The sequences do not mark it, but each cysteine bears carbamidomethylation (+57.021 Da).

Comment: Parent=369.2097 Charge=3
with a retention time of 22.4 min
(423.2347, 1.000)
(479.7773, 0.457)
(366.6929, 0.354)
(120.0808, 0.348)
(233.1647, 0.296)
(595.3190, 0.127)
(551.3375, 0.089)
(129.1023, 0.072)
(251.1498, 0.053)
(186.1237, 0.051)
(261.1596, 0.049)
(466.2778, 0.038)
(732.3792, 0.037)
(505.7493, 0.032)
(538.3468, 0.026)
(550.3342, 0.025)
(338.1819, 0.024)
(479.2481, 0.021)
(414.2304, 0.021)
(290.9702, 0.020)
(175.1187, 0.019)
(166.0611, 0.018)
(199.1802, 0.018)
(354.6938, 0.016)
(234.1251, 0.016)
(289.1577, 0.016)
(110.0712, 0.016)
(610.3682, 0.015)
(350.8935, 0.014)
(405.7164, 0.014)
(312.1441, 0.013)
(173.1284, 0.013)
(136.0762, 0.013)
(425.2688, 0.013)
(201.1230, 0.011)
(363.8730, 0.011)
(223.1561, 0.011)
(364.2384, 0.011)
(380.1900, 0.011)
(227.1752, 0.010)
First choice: FIIHEKYR
ID confidence: firm, 99%
Modifications: none
Elemental formula: C53H80N14O12
Precursor error: -0.7 ppm
Share of listed intensity explained: 85%
Annotated peaks: 423.23 -> y6(2+), 479.78 -> y7(2+), 366.69 -> y5(2+), 120.08 -> imm F, 233.16 -> a2, 595.32 -> y4, 251.15 -> int IH, 261.16 -> b2, 466.28 -> y3, 732.38 -> y5, 338.18 -> y2, 414.23 -> y6-H2O(2+), 175.12 -> y1, 199.18 -> int II-CO, 289.16 -> y4-H2O(2+), 110.07 -> imm H, 136.08 -> imm Y, 223.16 -> int IH-CO, 380.19 -> int IHE, 227.18 -> int II

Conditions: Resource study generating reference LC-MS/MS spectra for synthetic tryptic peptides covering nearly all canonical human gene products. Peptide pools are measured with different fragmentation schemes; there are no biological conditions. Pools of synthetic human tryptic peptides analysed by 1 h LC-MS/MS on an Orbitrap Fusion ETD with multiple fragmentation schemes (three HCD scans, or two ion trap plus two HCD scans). Experimental condition: run type: standard. Fragmentation mode: HCD. These are synthetic peptides, not a digest.